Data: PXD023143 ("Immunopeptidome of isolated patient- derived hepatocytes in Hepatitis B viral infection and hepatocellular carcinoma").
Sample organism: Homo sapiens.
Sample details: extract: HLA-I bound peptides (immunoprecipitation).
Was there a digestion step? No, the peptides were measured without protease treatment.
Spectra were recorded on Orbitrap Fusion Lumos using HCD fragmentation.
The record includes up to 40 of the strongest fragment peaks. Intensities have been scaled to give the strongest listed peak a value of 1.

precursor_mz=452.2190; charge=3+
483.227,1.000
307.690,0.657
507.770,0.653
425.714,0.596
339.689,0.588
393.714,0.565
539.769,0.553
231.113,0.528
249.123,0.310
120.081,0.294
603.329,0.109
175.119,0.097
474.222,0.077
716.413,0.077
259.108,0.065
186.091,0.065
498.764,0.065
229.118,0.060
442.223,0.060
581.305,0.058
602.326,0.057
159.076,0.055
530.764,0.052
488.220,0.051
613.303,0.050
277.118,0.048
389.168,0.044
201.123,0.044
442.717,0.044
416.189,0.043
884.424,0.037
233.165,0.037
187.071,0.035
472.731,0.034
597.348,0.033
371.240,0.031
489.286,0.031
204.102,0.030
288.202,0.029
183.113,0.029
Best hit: EFLDGDSRM[+15.9949]LR
Confidence: confident
Alternatives: none
Theoretical neutral mass: 1353.6347 Da | Share of listed intensity explained: 81% | Bond coverage: 7 of 10 | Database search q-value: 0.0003 | Protein: Copine-2 (CPNE2, Q96FN4) | Location: 481-491 | Precursor neutral mass: 1353.635 Da | Residues whose order the peaks leave open: G5-D6, S7-M9
Fragment ions:
* 175.119 = y_1 +R
* 288.202 = y_2 +L
* 339.689 = y_5^2 +SRM[+15.9949]
* 425.714 = y_7^2 +GD
* 483.227 = y_8^2 +D
* 539.769 = y_9^2 +L
* 613.303 = y_10^2 +F
* 277.118 = b_2 +EF
* 371.240 = y_3-CH4SO
* 307.690 = y_5-CH4SO^2
* 393.714 = y_7-CH4SO^2
* 474.222 = y_8-H2O^2
* 507.770 = y_9-CH4SO^2
* 530.764 = y_9-H2O^2
* 581.305 = y_10-CH4SO^2
* 259.108 = b_2-H2O
* 249.123 = a_2
* 201.123 = int LD-CO
* 229.118 = int LD
* 416.189 = int GDSR
* 120.081 = Imm-F